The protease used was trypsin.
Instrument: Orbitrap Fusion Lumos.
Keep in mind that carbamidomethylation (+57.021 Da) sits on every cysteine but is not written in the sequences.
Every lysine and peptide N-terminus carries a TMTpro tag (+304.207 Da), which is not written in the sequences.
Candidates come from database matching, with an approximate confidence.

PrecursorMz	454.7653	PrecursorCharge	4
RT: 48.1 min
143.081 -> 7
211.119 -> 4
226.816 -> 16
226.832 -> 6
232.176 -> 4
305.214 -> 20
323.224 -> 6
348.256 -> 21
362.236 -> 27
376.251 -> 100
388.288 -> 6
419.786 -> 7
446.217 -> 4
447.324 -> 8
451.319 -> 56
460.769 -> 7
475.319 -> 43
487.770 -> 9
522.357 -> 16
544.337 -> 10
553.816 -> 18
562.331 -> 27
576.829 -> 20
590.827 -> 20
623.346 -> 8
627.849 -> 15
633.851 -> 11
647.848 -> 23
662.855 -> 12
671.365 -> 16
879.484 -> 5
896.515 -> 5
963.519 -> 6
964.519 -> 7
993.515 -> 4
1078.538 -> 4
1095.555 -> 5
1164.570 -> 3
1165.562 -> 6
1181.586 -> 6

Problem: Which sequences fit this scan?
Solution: AVSMARPYNAK (prob. 99%)

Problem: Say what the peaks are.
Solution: tag ion = 305.214 | a1 = 348.256 | b1 = 376.251 | internal SMAR = 446.217 | a2 = 447.324 | y1 = 451.319 | b6^2+ = 460.769 | b2 = 475.319 | y2 = 522.357 | b3-18 = 544.337 | y7-17^2+ = 553.816 | y7^2+ = 562.331 | b8^2+ = 590.827 | y8^2+ = 627.849 | b9^2+ = 647.848 | y9-17^2+ = 662.855 | y9^2+ = 671.365 | y5-17 = 879.484 | y5 = 896.515

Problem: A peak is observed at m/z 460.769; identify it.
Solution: m/z 460.769 is assigned as b6^2+, that is, the first 6 residues (AVSMAR), charge 2+.